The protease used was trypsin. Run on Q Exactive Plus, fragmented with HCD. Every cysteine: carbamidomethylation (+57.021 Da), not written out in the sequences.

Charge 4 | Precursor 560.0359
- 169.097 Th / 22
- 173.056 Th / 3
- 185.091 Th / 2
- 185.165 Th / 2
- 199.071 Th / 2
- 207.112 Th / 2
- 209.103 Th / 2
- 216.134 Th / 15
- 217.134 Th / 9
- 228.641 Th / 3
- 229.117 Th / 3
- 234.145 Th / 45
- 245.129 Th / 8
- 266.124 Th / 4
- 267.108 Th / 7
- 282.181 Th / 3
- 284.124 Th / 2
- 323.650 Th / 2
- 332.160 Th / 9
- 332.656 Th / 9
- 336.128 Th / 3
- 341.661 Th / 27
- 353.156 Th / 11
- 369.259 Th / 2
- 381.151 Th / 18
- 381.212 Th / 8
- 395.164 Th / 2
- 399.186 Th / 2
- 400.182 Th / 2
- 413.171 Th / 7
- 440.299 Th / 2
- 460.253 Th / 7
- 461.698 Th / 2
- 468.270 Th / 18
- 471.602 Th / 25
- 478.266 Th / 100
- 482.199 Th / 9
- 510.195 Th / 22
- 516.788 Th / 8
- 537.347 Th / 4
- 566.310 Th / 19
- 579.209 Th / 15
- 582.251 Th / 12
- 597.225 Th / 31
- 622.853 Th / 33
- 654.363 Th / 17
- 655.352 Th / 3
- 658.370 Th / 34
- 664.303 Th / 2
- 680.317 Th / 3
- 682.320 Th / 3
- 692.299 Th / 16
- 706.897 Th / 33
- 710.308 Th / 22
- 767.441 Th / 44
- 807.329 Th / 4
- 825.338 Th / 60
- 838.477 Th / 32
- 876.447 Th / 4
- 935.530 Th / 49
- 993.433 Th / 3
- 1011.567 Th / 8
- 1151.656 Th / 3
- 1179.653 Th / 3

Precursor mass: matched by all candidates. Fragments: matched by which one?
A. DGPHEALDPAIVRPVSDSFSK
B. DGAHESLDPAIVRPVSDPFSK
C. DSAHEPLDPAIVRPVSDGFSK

It's B: DGAHESLDPAIVRPVSDPFSK. Matched b and y ions stand at 4 for A, 19 for B and 3 for C.

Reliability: high
Fragment annotation:
169.097,int(PA)
173.056,b2
209.103,int(AH)
216.134,y2-H2O
217.134,int(PF-CO)
229.117,int(LD)
234.145,y2
245.129,int(PF)
266.124,int(GAH)
267.108,int(HE)
282.181,int(PAI)
284.124,int(DPA)
332.160,int(PFS)
353.156,a4
369.259,int(IVR)
381.151,b4
381.212,y3
395.164,int(GAHE)
399.186,int(PVSD)
413.171,b8^2
440.299,int(AIVR)
460.253,y4-H2O
461.698,b9^2
471.602,y13^3
478.266,y4
482.199,a5
510.195,b5
537.347,int(PAIVR)
566.310,y10^2
579.209,b6-H2O
597.225,b6
622.853,y11^2
658.370,y12^2
680.317,y6
692.299,b7-H2O
706.897,y13^2
710.308,b7
807.329,b8-H2O
825.338,b8
876.447,y8
993.433,b10